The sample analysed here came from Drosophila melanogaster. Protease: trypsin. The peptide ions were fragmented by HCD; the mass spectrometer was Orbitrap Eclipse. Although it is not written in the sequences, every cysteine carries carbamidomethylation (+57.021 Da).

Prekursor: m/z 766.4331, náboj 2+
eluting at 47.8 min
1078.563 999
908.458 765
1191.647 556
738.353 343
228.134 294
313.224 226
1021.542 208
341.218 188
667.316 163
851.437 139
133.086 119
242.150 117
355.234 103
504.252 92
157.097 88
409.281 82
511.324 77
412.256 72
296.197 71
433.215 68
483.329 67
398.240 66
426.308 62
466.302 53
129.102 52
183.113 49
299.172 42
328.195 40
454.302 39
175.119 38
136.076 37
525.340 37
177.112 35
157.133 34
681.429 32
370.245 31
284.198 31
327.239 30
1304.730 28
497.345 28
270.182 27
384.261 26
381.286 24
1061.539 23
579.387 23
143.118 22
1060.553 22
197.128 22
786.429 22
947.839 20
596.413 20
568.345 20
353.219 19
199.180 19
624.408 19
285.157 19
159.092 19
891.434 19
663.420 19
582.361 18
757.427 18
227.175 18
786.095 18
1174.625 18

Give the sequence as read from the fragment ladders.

Precursor m/z = 766.4331, charge = 2+, neutral mass = 1530.852 Da.

Stepping through the y ions from the C-terminus, beginning from water plus a proton (19.018):
y1 175.119: +156.101 = R
y? 433.215: +258.096 = perhaps E + E
y? 504.252: +71.037 = A
y? 667.316: +163.064 = Y
y? 738.353: +71.037 = A
y? 851.437: +113.084 = L/I
y? 908.458: +57.021 = G
y? 1021.542: +113.084 = L/I
y? 1078.563: +57.021 = G
y? 1191.647: +113.084 = L/I
y? 1304.730: +113.083 = L/I
Subtracting the last y ion from MH+: 227.13 = maybe A + R, or L/I + N, or Q + V; order not shown

b series (read from the N-terminus; start 1.007, a proton):
b? 157.097: +156.090 = maybe R, or G + V; order not shown
b? 228.134: +71.037 = A
b? 341.218: +113.084 = L/I
b? 454.302: +113.084 = L/I
b? 511.324: +57.022 = G
b? 624.408: +113.084 = L/I
b? 681.429: +57.021 = G

Combined: [156.090]ALLGLGLAYA[258.096]R. These steps give only the mass of each gap. L stands for leucine or isoleucine, which have the same mass.

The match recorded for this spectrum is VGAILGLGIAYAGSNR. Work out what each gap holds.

- VG: calculated 156.090, observed 156.090
- GSN: calculated 258.096, observed 258.096
Calculated mass 1530.852 Da; observed 1530.852 Da.

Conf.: 0.99
Fragment ions:
m/z 175.12: y1
m/z 433.22: y4
m/z 504.25: y5
m/z 667.32: y6
m/z 738.35: y7
m/z 851.44: y8
m/z 908.46: y9
m/z 1021.54: y10
m/z 1078.56: y11
m/z 1191.65: y12
m/z 1304.73: y13
m/z 157.10: b2
m/z 228.13: b3
m/z 341.22: b4
m/z 454.30: b5
m/z 511.32: b6
m/z 624.41: b7
m/z 681.43: b8
m/z 891.43: y9-NH3
m/z 1060.55: y11-H2O
m/z 1061.54: y11-NH3
m/z 1174.63: y12-NH3
m/z 663.42: b8-H2O
m/z 129.10: a2
m/z 313.22: a4
m/z 426.31: a5
m/z 483.33: a6
m/z 596.41: a7
m/z 757.43: parent-H2O^2+
m/z 199.18: internal IL-CO
m/z 227.18: internal IL
m/z 242.15: internal GAI
m/z 284.20: internal ILG
m/z 355.23: internal GAIL
m/z 136.08: Y immonium